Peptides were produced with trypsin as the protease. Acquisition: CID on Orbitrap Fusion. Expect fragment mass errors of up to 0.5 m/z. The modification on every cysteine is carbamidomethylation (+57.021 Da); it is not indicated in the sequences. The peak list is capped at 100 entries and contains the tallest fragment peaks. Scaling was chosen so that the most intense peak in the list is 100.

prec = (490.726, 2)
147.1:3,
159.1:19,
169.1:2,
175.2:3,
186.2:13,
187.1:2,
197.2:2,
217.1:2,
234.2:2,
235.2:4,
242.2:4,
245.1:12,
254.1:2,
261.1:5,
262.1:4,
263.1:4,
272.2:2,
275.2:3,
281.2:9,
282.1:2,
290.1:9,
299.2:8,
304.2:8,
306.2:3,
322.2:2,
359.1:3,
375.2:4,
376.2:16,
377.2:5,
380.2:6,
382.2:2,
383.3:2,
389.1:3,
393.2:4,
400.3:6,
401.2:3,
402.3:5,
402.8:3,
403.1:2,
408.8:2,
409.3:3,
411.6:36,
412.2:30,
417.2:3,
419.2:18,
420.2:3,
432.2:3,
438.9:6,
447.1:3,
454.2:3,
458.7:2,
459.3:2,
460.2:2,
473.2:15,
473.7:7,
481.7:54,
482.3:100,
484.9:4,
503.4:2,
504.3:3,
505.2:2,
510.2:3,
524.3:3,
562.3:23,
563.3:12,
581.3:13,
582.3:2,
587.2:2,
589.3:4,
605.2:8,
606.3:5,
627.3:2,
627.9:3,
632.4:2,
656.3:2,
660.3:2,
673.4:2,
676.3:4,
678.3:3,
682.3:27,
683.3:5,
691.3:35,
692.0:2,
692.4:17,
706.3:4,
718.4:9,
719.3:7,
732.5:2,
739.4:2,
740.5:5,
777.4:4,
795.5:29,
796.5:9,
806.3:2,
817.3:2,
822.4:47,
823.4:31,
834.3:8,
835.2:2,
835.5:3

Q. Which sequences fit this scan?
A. {"SAMEWTQK": 0.99}

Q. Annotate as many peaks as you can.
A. 147.1 (y1+); 272.2 (b3-H2O+); 275.2 (y2+); 290.1 (b3+); 376.2 (y3+); 377.2 (y3+ 13C); 411.6 (y6++); 419.2 (b4+); 420.2 (b4+ 13C); 481.7 (precursor-H2O++); 562.3 (y4+); 587.2 (b5-H2O+); 605.2 (b5+); 673.4 (y5-H2O+); 691.3 (y5+); 706.3 (b6+); 817.3 (b7-NH3+); 822.4 (y6+); 823.4 (y6+ 13C); 834.3 (b7+); 835.2 (b7+ 13C)

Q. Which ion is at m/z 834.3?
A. m/z 834.3, ion b7+, the first 7 residues (SAMEWTQ), charge 1+.

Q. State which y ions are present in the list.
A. y1, y2, y3, y4, y5 and y6.